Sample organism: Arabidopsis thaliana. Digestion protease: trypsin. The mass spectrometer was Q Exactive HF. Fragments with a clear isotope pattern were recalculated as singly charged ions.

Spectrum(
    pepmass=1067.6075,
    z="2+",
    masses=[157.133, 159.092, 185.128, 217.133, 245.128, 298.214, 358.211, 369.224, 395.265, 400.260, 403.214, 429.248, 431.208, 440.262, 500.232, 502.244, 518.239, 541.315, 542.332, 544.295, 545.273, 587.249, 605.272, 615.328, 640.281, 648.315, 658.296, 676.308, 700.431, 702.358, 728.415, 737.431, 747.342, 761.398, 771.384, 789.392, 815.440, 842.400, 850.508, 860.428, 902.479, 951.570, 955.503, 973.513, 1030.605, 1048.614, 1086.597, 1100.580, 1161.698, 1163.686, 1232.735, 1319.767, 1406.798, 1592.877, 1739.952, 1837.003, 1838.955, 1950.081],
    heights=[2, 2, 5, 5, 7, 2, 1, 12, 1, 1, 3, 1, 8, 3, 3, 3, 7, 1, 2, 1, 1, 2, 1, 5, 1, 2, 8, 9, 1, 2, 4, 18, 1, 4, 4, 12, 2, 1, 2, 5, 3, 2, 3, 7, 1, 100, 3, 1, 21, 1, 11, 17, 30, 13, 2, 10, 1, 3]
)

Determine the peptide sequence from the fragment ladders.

With m/z 1067.6075 and charge 2+, the precursor has a neutral mass of 2133.200 Da.

y series, reading in from the C-terminus, initial value water plus a proton (19.018):
y? 369.224: +350.206 = an unread stretch
y? 440.262: +71.038 = A
y? 541.315: +101.053 = T
y? 737.431: +196.116 = maybe P + V; order not shown
y? 850.508: +113.077 = L/I
y? 951.570: +101.062 = T
y? 1048.614: +97.044 = P
y? 1161.698: +113.084 = L/I
y? 1232.735: +71.037 = A
y? 1319.767: +87.032 = S
y? 1406.798: +87.031 = S
y? 1592.877: +186.079 = W
y? 1739.952: +147.075 = F
y? 1837.003: +97.051 = P
y? 1950.081: +113.078 = L/I
Delta mass, final y ion to intact peptide (MH+): 184.13 = maybe A + L/I; order not shown

Series: b; read from: N-terminus; start: a proton (1.007):
b2 185.128: +184.121 = maybe A + L/I; order not shown
b3 298.214: +113.086 = L/I
b4 395.265: +97.051 = P
b5 542.332: +147.067 = F
b6 728.415: +186.083 = W
b7 815.440: +87.025 = S
b8 902.479: +87.039 = S
b9 973.513: +71.034 = A
b10 1086.597: +113.084 = L/I

So far the sequence reads [184.121]LPFWSSALPTL[196.116]TA[350.206], with masses in place of the unread parts. Leu and Ile weigh the same, so both are written L.

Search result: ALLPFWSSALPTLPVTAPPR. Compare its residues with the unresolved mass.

The gap of 184.121 is AL, calculated 184.121.
The gap of 196.116 is PV, calculated 196.121.
The gap of 350.206 is PPR, calculated 350.207.
Peptide mass: 2133.199 Da (calculated).

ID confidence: 99%
Peak assignments: 1048.614 = y10, 1406.798 = y14, 1161.698 = y11, 737.431 = y7, 1319.767 = y13, 1592.877 = y15, 369.224 = y3, 1232.735 = y12, 1837.003 = y17, 676.308 = int. PFWSSA, 431.208 = int. PFW, 245.128 = int. PF, 518.239 = int. PFWS, 973.513 = b9, 185.128 = b2, 217.133 = int. PF-CO, 728.415 = b6, 1086.597 = b10, 1950.081 = y18, 440.262 = y4, 902.479 = b8, 955.503 = b9-H2O, 298.214 = b3, 951.570 = y9, 815.440 = b7, 542.332 = b5, 1739.952 = y16, 159.092 = imm(W), 157.133 = a2, 850.508 = y8, 605.272 = int. PFWSS, 1030.605 = y10-H2O, 541.315 = y5, 395.265 = b4, 358.211 = int. LPF, 544.295 = int. LPFW